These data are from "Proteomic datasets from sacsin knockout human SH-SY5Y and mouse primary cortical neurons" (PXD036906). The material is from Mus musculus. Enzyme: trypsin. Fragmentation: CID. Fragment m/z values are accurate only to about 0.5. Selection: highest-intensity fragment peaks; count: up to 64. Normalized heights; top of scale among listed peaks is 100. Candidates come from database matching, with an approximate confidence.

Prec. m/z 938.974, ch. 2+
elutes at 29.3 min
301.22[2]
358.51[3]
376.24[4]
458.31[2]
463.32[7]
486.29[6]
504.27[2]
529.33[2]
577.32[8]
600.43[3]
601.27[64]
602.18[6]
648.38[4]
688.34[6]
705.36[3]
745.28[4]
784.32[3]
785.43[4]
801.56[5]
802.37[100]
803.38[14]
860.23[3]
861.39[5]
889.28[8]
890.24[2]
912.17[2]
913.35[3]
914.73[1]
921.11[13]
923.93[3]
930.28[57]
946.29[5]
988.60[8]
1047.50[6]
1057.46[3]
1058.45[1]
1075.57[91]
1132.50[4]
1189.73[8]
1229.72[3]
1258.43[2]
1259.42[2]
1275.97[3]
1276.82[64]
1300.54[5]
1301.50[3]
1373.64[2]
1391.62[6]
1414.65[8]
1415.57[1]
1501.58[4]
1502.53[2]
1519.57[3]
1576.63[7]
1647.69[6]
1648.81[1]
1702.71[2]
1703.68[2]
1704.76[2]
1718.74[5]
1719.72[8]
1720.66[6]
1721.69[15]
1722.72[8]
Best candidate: [TMT6plex]-AGQDSGGSGEPGANSK[TMT6plex] (very high)
Chemical formula: C70[13C]8H127N21[15N]2O30
Matched intensity: 79%
Protein: Sphingomyelin phosphodiesterase 3 (Smpd3, Q9JJY3)
Protein positions: 305-320
Taxon: Mus musculus
Precursor neutral mass: 1875.933 Da
Order not shown by the fragments: E10-P11
Ions assigned:
ion	m/z
b(7) or y(6)	802.37
y(9)	1075.57
y(12)	1276.82
b(4)	601.27
parent-H2O++	930.28
y(11)	1189.73
y(3)	577.32
y(8)	988.60
b(8)	889.28
b(14)	1414.65
y(15)	1576.63
y(2)	463.32
b(4) M+1	602.18
a(10)	1047.50
b(3)	486.29
y(13)	1391.62
b(13)	1300.54
a(8)	861.39
b(9)	946.29
y(10)	1132.50
y(1)	376.24
b(6)	745.28
b(15)	1501.58
y(4)	648.38
y(14)	1519.57
y(5)	705.36
b(13) M+1	1301.50
b(7)-H2O	784.32
b(1)	301.22
y(13)-H2O	1373.64
a(3)	458.31
b(15) M+1	1502.53
b(8) M+1	890.24
b(14) M+1	1415.57